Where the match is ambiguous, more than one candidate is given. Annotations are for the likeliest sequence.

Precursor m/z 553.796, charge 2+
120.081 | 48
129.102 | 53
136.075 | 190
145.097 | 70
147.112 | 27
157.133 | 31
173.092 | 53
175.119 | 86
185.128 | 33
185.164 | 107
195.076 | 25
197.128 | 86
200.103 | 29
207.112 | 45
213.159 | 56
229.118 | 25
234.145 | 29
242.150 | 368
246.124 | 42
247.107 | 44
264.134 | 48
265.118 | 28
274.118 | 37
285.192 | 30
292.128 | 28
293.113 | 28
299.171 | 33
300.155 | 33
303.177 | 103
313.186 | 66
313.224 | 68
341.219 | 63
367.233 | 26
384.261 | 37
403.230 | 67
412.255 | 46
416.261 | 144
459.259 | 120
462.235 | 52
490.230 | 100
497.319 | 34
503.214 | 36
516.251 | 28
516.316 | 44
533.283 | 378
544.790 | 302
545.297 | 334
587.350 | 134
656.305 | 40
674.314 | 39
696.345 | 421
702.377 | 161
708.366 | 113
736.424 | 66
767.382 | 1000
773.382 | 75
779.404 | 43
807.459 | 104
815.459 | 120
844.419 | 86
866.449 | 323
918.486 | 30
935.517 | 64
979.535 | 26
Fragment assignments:
- 175.12: y1
- 403.23: y3
- 516.32: y4
- 587.35: y5
- 702.38: y6
- 815.46: y7
- 292.13: b2
- 274.12: b2-H2O
- 503.21: b4-NH3
- 264.13: a2
- 544.79: prec-H2O^2
- 136.08: Imm-Y
- 545.30: prec-H2O^2 iso1
Possible peptides:
1. QYLDALVER [99%]
Mods: none
Calculated monoisotopic mass: 1105.5768 Da
Intensity explained: 24%
Cleavages seen: 6 of 8
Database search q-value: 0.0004
Species: [Clostridium] asparagiforme
Order not shown by the fragments: Q1-Y2, V7-E8
Further peaks fit a co-eluting peptide: GALVAYPNFR (2+), giving b3 242.15, b4 341.22, b5 412.26, y4 533.28, y5 696.35, y6 767.38, y7 866.45, y8 979.54

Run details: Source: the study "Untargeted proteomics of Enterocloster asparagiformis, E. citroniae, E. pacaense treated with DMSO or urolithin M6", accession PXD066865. Sample conditions: material: cell lysate; treatment: vehicle (DMSO); time: 4 h. The enzyme used for digestion was trypsin. The measurements were made on Orbitrap Fusion.